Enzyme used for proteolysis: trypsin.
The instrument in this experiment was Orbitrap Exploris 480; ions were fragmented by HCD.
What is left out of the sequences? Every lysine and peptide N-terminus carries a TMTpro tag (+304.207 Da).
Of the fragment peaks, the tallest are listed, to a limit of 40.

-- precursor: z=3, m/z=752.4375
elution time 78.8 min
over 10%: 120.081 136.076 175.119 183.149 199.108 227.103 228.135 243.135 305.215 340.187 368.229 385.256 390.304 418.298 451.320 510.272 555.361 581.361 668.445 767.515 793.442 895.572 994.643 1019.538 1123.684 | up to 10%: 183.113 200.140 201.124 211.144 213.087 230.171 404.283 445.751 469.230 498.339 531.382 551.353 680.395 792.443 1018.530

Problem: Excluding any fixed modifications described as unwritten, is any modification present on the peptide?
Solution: No, none to report.

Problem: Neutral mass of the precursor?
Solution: The value is 2254.291 Da, the product of (m/z − 1.00728) and 3.

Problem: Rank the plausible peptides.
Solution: IYPDPELEVQVLGLPIR
Est. probability: 0.99
Could also be: -

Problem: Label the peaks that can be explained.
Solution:
793.442,b4+
581.361,b2+
1019.538,b6+
227.103,internal PE
418.298,b1+
555.361,y5+
175.119,y1+
668.445,y6+
895.572,y8+
385.256,y3+
368.229,y3-NH3+
767.515,y7+
183.149,internal LP-CO
243.135,internal EL
994.643,y9+
305.215,tag ion
199.108,internal PE-CO
1123.684,y10+
340.187,internal PEL
136.076,immonium Y
228.135,internal VQ
390.304,a1+
213.087,internal PD
211.144,internal LP
498.339,y4+
469.230,internal PELE
200.140,internal VQ-CO

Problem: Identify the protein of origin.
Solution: TNF receptor-associated factor 4 (TRAF4, Q9BUZ4), residues 66 to 82.

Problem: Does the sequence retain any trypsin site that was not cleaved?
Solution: The peptide contains none.